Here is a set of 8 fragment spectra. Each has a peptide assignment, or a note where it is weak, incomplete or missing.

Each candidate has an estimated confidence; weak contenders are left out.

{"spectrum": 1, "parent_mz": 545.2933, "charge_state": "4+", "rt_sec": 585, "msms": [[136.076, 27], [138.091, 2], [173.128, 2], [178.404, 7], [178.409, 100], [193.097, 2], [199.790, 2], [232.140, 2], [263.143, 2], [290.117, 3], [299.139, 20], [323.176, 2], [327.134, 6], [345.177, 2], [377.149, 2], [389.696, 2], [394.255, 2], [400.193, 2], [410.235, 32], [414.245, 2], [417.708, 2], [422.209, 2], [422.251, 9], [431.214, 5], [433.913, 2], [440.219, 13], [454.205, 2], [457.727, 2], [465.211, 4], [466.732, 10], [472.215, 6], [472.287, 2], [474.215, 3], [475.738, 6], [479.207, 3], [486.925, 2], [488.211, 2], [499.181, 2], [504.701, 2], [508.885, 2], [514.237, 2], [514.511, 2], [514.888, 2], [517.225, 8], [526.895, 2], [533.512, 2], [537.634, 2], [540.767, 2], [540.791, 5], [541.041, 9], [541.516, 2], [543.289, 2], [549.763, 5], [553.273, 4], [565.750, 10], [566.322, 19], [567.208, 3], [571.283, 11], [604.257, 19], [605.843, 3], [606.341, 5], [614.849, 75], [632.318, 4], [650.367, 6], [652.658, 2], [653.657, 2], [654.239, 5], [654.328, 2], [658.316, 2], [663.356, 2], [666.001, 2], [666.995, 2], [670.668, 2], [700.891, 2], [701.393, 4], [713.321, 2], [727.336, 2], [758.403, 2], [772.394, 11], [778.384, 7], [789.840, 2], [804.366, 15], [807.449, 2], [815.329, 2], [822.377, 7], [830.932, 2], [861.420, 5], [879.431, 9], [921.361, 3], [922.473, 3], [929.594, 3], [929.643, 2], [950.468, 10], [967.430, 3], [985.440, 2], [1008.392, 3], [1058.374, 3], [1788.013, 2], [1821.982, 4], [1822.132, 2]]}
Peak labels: y4+ at 472.29 | y7+ +PHT at 807.45 | y10++ +PAR at 566.32 | y11++ +P at 614.85 | y11+++ at 410.24 | y12++ +A at 650.37 | y12+++ at 433.91 | y13++ +T at 700.89 | y14++ +D at 758.40 | b4+ at 422.25 | b6+ +PS at 606.34 | b7+ +G at 663.36 | b8+ +D at 778.38 | b8++ at 389.70 | b9+ +T at 879.43 | b9++ at 440.22 | b10+ +A at 950.47 | b10++ at 475.74 | y11-H2O++ at 605.84 | b7-H2O++ at 323.18 | b9-H2O+ at 861.42 | b9-H2O++ at 431.21 | b10-H2O++ at 466.73 | a4+ at 394.26 | a10+ at 922.47 | precursor-H2O++++ at 540.79 | precursor-NH3++++ at 541.04
Assignment: RPPAPSGDTAPPARPHTPLSR
How sure: 90%
Molecular formula: C94H152N32O28
Calculated monoisotopic mass: 2177.1454 Da
Error: -0.6 ppm
Organism: Homo sapiens
Residues whose order the peaks leave open: R1-A4, P5-S6, P12-R14, P15-T17, P18-R21

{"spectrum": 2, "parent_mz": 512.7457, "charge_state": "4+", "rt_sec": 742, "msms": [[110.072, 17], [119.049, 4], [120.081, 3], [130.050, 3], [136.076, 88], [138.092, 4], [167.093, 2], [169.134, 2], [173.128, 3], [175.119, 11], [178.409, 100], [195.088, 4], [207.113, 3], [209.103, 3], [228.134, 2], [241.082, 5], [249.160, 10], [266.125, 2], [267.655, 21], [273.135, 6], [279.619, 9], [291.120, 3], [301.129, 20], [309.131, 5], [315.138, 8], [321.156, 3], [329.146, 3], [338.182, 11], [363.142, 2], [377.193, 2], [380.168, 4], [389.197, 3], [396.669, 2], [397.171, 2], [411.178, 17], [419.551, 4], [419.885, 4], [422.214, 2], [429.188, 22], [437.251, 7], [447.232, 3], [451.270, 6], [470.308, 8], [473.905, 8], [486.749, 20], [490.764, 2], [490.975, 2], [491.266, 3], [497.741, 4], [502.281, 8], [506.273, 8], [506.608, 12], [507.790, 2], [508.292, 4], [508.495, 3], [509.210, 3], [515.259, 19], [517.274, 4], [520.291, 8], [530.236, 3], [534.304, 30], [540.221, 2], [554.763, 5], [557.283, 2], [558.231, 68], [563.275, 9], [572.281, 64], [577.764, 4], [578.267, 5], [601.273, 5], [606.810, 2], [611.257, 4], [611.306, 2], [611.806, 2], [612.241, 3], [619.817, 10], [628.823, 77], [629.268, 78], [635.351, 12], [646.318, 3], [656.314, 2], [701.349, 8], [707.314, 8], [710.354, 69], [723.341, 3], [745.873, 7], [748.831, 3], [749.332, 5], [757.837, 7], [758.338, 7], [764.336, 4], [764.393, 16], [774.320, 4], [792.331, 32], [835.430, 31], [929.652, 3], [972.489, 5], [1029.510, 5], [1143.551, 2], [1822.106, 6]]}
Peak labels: y1+ +R at 175.12 | y2+ +Y at 338.18 | y3+ +V at 437.25 | y4+ +P at 534.30 | y4++ at 267.66 | y5+ +T at 635.35 | y6+ +E at 764.39 | y7+ +A at 835.43 | y8+ +H at 972.49 | y8++ at 486.75 | y9+ +G at 1029.51 | y9++ at 515.26 | y10+ +N at 1143.55 | y10++ at 572.28 | y11++ +L at 628.82 | y11+++ at 419.55 | y12++ +Y at 710.35 | y12+++ at 473.91 | y13++ +A at 745.87 | b2+ +HY at 301.13 | b3+ +Q at 429.19 | b4+ +E at 558.23 | b4++ at 279.62 | b5+ +A at 629.27 | b5++ at 315.14 | b6+ +Y at 792.33 | b6++ at 396.67 | b12++ at 707.31 | b13++ +T at 757.84 | y2-NH3+ at 321.16 | y4-NH3+ at 517.27 | y10-H2O++ at 563.28 | y11-H2O++ at 619.82 | y12-H2O++ at 701.35 | b3-H2O+ at 411.18 | b4-H2O+ at 540.22 | b5-H2O+ at 611.26 | b5-NH3+ at 612.24 | b6-H2O+ at 774.32 | b13-H2O++ at 748.83 | a2+ at 273.14 | a4+ at 530.24 | a5+ at 601.27 | a6+ at 764.34 | precursor-NH3++++ at 508.50 | internal-GH-CO at 167.09 | internal-GH at 195.09 | internal-HA at 209.10 | internal-LN at 228.13 | internal-GHA at 266.13 | internal-NGH at 309.13 | internal-QEA at 329.15 | internal-NGHA at 380.17 | internal-LNGH at 422.21 | immonium H at 110.07 | immonium Y at 136.08 | y11+++ M+1 at 419.89 | b13-H2O++ M+1 at 749.33 | b13++ M+1 at 758.34
Assignment: HYQEAYLNGHAETPVYR
How sure: 99%
Molecular formula: C92H130N26O28
Calculated monoisotopic mass: 2046.9548 Da
Error: -0.5 ppm
Organism: Homo sapiens
Residues whose order the peaks leave open: H1-Y2

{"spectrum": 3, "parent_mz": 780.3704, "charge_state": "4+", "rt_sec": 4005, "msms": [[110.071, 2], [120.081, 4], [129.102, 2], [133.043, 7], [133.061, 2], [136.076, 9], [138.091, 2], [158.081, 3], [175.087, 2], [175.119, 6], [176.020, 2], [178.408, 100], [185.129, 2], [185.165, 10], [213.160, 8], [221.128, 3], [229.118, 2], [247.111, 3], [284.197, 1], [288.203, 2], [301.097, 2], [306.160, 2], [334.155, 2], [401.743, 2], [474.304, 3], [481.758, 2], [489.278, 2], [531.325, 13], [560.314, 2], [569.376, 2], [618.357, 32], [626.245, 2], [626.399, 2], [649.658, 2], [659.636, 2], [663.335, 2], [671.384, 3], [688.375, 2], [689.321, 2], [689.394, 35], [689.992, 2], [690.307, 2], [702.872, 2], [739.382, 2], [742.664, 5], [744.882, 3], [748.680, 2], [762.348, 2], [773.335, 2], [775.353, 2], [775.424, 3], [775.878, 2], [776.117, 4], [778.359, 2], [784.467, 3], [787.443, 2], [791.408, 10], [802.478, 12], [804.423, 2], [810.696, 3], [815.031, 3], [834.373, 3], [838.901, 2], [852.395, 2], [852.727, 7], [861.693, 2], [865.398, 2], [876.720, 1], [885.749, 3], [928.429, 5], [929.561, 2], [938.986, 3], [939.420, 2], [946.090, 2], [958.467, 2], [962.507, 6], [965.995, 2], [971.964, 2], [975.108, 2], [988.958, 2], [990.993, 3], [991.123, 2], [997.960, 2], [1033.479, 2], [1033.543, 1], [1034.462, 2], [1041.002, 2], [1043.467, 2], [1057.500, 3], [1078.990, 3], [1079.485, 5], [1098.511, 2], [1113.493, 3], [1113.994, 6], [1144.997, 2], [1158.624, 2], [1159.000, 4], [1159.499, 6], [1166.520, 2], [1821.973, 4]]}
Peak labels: y1+ +R at 175.12 | y2+ +L at 288.20 | y4+ +SV at 474.30 | y5+ +G at 531.33 | y6+ +S at 618.36 | y7+ +A at 689.39 | y8+ +L at 802.48 | y8++ at 401.74 | y9+ +C[Carbamidomethyl] at 962.51 | y9++ at 481.76 | y10+ +A at 1033.54 | b2+ +VL at 213.16 | b3+ +A at 284.20 | b6+ +DTY at 663.34 | b7+ +D at 778.36 | b8+ +S at 865.40 | b18++ at 1043.47 | b19++ +A at 1078.99 | b20++ +C[Carbamidomethyl] at 1159.00 | y7-H2O+ at 671.38 | y8-H2O+ at 784.47 | b18-H2O++ at 1034.46 | a2+ at 185.17 | precursor-NH3++++ at 776.12 | immonium H at 110.07 | immonium C(cam) at 133.04 | immonium Y at 136.08 | b19++ M+1 at 1079.49 | b20++ M+1 at 1159.50
Assignment: VLADTYDSVYLHPNSYSC[Carbamidomethyl]AC[Carbamidomethyl]LASGSVLR
How sure: 99%
Molecular formula: C135H208N36O45S2
Calculated monoisotopic mass: 3117.4536 Da
Error: -0.3 ppm
Organism: Homo sapiens
Residues whose order the peaks leave open: V1-L2, D4-Y6, V9-C18, S25-V26

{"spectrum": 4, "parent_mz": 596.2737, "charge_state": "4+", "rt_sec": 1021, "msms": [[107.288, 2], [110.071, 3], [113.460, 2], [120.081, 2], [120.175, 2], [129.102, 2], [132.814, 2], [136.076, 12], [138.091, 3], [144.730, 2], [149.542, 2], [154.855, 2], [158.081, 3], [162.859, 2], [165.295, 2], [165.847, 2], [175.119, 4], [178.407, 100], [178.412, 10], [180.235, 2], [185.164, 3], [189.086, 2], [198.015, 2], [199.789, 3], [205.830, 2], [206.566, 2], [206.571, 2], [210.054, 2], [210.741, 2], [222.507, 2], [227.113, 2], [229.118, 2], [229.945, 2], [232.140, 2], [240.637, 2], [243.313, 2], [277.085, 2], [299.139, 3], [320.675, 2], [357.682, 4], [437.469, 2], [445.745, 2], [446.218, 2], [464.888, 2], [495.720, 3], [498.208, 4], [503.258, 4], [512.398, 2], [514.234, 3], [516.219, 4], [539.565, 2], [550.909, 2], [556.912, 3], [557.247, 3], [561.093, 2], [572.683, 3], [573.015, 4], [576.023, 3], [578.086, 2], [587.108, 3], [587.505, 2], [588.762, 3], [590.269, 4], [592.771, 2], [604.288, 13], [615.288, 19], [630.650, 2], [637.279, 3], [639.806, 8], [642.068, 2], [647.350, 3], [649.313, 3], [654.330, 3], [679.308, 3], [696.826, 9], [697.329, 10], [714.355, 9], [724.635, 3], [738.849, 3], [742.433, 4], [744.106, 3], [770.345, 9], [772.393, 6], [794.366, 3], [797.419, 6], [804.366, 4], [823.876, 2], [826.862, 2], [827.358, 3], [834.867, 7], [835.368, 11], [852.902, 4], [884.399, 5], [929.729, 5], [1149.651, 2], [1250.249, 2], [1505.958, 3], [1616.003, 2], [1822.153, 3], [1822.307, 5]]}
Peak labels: y1+ +R at 175.12 | y5+ at 647.35 | y7++ +RS at 445.75 | y8++ +D at 503.26 | y10++ +SD at 604.29 | y11++ +A at 639.81 | y12++ +N at 696.83 | y12+++ at 464.89 | y13++ +M[Oxidation] at 770.35 | y14++ +E at 834.87 | y14+++ at 556.91 | y15++ +V at 884.40 | b5+ at 516.22 | b6+ +V at 615.29 | b7+ +V at 714.36 | b7++ at 357.68 | b9++ +EM[Oxidation] at 495.72 | b5-H2O+ at 498.21 | b6-H2O++ at 299.14 | immonium H at 110.07 | immonium F at 120.08 | immonium Y at 136.08 | y14+++ M+1 at 557.25 | y12++ M+1 at 697.33 | y14++ M+1 at 835.37
Assignment: HAGYSVVEM[Oxidation]NASDDRSPEVFR
How sure: 99%
Molecular formula: C100H152N30O36S
Calculated monoisotopic mass: 2381.0706 Da
Error: -2.1 ppm
Organism: Homo sapiens
Residues whose order the peaks leave open: H1-S5, S12-D13, R15-S16, P17-F20

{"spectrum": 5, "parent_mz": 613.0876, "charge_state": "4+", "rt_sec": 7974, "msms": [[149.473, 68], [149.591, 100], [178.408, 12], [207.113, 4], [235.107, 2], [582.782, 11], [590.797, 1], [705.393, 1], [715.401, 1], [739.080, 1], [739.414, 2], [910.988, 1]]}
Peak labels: y15++ at 910.99 | y18+++ +PIL at 715.40 | y19+++ +A at 739.08 | b2+ +SF at 235.11 | a2+ at 207.11 | y19+++ M+1 at 739.41
Assignment: SFAPILPHLAEEVFQHIPYIK
How sure: 40%

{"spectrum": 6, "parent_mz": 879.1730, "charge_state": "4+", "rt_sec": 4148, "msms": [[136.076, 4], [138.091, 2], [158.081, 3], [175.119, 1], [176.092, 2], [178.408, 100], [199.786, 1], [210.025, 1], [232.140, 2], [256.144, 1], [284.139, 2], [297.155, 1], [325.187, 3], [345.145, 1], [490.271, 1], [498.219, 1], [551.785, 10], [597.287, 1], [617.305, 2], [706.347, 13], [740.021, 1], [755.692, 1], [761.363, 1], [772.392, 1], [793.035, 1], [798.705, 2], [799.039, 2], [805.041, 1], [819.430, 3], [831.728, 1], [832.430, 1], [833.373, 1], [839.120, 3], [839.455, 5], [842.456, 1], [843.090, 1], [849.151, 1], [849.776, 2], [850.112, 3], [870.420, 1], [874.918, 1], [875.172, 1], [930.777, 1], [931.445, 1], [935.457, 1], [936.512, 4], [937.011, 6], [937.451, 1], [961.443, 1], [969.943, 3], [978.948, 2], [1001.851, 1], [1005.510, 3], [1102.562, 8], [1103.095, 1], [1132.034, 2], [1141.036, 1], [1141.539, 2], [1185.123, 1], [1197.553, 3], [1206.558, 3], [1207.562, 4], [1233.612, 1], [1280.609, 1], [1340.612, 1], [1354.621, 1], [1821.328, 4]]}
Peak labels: y1+ +R at 175.12 | y2+ +G at 232.14 | y7+ at 706.35 | y8+ +L at 819.43 | y9+ +W at 1005.51 | y10+ +P at 1102.56 | y10++ at 551.79 | y11+ +M at 1233.61 | y11++ at 617.31 | b19++ at 978.95 | b22++ +PIN at 1141.04 | b23++ +M at 1206.56 | b5-H2O+ at 498.22 | b6-H2O+ at 597.29 | b19-H2O++ at 969.94 | b22-H2O++ at 1132.03 | b23-H2O++ at 1197.55 | precursor-NH3++++ at 874.92 | internal-PIN at 325.19 | immonium Y at 136.08 | precursor-NH3++++ M+1 at 875.17 | b22++ M+1 at 1141.54
Assignment: DDLTAVQGTTPYTHSNPGTPINMPWLGSTQTGR
How sure: 90%
Molecular formula: C151H233N43O52S
Calculated monoisotopic mass: 3512.6630 Da
Error: -0.0 ppm
Organism: Homo sapiens
Residues whose order the peaks leave open: D1-T19, P20-N22, G27-T31

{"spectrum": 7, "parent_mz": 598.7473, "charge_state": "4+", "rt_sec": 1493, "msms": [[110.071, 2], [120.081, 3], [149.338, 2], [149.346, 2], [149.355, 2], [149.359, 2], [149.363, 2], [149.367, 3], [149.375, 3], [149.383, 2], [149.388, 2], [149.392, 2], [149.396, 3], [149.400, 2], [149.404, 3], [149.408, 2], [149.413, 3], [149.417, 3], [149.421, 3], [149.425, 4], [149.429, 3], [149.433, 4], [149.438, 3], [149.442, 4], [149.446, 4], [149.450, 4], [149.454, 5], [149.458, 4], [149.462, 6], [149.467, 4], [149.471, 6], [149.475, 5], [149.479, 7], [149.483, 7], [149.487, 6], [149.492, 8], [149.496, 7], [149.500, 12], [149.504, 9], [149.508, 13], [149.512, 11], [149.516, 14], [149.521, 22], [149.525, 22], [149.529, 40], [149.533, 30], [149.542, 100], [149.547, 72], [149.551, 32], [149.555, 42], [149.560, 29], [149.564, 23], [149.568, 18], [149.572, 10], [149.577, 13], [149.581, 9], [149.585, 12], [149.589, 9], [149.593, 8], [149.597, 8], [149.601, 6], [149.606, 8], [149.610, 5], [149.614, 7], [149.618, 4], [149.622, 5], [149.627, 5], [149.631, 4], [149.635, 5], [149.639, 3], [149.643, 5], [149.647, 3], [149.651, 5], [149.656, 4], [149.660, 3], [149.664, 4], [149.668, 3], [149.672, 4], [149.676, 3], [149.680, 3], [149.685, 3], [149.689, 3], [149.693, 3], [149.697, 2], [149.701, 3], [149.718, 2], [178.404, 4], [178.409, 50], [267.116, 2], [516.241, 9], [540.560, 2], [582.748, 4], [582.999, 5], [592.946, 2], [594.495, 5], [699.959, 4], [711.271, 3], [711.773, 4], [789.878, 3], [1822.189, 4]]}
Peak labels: y4+ at 516.24 | y10++ at 711.27 | y17+++ at 699.96 | a2+ at 267.12 | precursor-CH4SO++++ at 582.75 | precursor-NH3++++ at 594.50 | immonium H at 110.07 | immonium F at 120.08 | precursor-CH4SO++++ M+1 at 583.00 | y10++ M+1 at 711.77
Assignment: M[Oxidation]FTAHNGPVFC[Carbamidomethyl]C[Carbamidomethyl]DWHPEDR
How sure: 60%

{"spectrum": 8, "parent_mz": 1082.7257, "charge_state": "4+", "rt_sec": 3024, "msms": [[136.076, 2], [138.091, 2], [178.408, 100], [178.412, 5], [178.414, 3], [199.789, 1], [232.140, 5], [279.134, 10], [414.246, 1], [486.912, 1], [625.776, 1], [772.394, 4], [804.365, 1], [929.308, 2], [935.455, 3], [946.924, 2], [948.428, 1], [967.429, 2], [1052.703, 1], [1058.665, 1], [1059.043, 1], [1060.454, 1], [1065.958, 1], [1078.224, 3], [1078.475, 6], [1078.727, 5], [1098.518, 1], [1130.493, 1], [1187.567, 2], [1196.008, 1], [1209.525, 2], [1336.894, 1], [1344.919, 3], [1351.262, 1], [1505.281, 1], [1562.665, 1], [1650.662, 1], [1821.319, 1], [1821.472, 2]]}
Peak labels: -
Assignment: not identified

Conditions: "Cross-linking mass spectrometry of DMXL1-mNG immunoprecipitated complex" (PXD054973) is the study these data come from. The sample originates from Homo sapiens. The digestion used trypsin. Measured on Orbitrap Fusion Lumos (HCD).